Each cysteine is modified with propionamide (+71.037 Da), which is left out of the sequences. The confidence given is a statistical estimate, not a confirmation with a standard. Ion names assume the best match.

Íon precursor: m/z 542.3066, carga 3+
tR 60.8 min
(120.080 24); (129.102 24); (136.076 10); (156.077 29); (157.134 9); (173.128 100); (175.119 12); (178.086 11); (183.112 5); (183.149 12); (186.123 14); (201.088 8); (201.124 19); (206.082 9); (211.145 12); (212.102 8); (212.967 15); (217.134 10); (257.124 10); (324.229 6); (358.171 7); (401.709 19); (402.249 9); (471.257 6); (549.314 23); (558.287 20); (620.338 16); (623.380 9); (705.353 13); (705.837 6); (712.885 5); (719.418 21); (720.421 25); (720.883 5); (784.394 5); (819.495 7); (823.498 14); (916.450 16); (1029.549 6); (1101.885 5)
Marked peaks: 156.08 y1, 257.12 y2, 358.17 y3, 471.26 y4, 558.29 y5, 705.35 y6, 401.71 y7++, 916.45 y9, 1029.55 y10, 620.34 y12++, 712.89 y14++, 201.12 b2, 823.50 b9, 784.39 y7-H2O, 183.11 b2-H2O, 173.13 a2, 183.15 int PL-CO, 186.12 int GK, 211.15 int PL, 212.10 int GGP, 324.23 int PLL, 120.08 immonium F
Candidate: SIGKPLLGGPFSLTTH [firm, 99%]
Molecular formula: C75H121N19O21
Share of listed intensity explained: 63%
Measured neutral mass: 1623.898 Da
Peptide ends: one end was not made by the enzyme
Order not shown by the fragments: S1-I2, G3-K4, P5-L6

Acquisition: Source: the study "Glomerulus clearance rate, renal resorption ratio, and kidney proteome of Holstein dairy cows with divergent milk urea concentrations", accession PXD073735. Organism: Bos taurus. The study asks why Holstein dairy cows with high milk urea concentrations have lower renal clearance of urea, uric acid and creatinine. It compares renal clearance and the kidney cortex and medulla proteome of 9 high-milk-urea cows with 9 low-milk-urea cows kept on the same diet. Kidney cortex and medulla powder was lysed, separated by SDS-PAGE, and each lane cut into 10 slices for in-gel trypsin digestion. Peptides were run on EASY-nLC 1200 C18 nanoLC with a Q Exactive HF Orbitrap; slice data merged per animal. The digestion used trypsin. MS instrument: Q Exactive HF.